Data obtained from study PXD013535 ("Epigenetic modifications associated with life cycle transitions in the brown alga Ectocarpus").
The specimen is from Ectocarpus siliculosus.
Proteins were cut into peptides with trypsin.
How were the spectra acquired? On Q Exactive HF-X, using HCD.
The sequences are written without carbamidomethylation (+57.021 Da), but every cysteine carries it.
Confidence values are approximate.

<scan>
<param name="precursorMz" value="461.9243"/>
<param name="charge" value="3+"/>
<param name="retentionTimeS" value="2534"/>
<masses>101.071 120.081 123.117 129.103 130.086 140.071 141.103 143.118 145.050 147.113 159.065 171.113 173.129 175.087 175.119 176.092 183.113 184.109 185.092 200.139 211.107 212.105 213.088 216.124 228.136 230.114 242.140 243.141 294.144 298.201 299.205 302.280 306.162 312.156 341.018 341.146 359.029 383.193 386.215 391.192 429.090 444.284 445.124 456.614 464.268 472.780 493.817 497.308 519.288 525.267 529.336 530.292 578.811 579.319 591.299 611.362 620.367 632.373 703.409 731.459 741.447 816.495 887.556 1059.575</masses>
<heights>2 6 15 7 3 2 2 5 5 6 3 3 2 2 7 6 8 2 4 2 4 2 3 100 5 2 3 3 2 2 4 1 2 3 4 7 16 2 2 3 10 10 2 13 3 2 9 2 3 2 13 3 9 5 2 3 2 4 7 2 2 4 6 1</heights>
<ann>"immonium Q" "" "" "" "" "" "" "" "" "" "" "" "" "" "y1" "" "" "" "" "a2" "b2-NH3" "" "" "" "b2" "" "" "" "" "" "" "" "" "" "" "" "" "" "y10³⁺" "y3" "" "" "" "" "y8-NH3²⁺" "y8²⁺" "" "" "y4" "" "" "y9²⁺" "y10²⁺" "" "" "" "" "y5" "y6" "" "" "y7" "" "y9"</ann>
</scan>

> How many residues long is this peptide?
Number of residues: 12.

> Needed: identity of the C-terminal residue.
R, arginine.

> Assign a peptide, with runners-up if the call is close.
LNPDQLAIKTDR
Probability correct: 99%
Alternatives: -